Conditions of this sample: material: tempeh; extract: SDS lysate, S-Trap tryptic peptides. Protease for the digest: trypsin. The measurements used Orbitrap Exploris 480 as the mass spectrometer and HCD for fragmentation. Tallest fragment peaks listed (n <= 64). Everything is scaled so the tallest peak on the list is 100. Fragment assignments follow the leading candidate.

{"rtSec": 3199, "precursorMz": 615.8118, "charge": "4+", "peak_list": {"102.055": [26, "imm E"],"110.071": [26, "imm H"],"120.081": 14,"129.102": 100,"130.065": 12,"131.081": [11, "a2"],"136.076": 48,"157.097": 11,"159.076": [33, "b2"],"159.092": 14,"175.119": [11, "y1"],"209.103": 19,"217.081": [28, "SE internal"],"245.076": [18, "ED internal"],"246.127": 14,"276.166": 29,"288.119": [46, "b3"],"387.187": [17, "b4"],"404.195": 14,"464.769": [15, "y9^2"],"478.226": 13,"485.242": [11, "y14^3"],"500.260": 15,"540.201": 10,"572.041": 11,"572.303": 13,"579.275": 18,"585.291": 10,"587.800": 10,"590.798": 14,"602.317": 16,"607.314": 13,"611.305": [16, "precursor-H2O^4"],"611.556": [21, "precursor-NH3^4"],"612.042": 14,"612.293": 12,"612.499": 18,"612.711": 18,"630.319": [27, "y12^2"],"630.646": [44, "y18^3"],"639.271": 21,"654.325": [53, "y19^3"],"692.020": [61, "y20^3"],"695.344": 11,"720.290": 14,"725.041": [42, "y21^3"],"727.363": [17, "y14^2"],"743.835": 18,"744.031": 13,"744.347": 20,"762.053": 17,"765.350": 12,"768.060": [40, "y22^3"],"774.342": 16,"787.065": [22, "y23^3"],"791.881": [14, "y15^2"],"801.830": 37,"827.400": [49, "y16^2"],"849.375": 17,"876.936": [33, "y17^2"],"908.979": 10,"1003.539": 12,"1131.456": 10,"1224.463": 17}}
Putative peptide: TGEVIAHVAEGHSEDVDRAVAAAR (99%)
Mass error: +1.1 ppm
Bond coverage: 13 of 23
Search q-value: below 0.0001
Order not fixed by the main ion series: G11-H12, S13-D15, V16-A23
Probable second peptide in the scan: HASDEVYLGERDNPNWTSDTR, charge 4, m/z 616.28; its peaks: b2 at 209.103, y2 at 276.166, y4 at 478.226, b5 at 540.201, y5 at 579.275, b6 at 639.271, y6 at 765.350